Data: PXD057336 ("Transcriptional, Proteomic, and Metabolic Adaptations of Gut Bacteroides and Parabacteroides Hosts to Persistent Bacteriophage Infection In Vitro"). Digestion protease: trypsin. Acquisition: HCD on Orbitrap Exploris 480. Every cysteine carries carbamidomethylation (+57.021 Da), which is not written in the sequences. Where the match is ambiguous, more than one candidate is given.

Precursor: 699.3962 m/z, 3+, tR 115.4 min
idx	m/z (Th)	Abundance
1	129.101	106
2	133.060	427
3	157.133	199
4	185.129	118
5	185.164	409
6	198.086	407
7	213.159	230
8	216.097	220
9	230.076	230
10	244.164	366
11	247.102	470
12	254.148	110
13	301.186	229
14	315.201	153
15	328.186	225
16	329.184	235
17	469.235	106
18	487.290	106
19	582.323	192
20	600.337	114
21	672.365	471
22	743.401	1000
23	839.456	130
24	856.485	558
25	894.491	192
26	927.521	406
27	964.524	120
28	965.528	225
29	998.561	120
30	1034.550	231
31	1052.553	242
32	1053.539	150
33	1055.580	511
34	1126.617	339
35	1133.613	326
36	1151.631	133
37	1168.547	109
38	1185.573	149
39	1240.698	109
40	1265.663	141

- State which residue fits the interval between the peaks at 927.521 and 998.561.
  Observed 71.040, residue mass 71.037, matched to alanine (A).

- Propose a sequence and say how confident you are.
  1) GSAIGTIVGTIAGAAIANAATAPK, probability 0.99

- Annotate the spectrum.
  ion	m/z
y1-H2O	129.101
int(AI-CO)	157.133
int(AI)	185.129
int(IV-CO)	185.164
b3-H2O	198.086
int(IV)	213.159
b3	216.097
y2	244.164
a4	301.186
y3	315.201
b4	329.184
b6-H2O	469.235
y5	487.290
b7-H2O	582.323
b7	600.337
y7	672.365
y8	743.401
b10-H2O	839.456
y9	856.485
y10	927.521
y11	998.561
y12	1055.580
y13	1126.617
b14-H2O	1151.631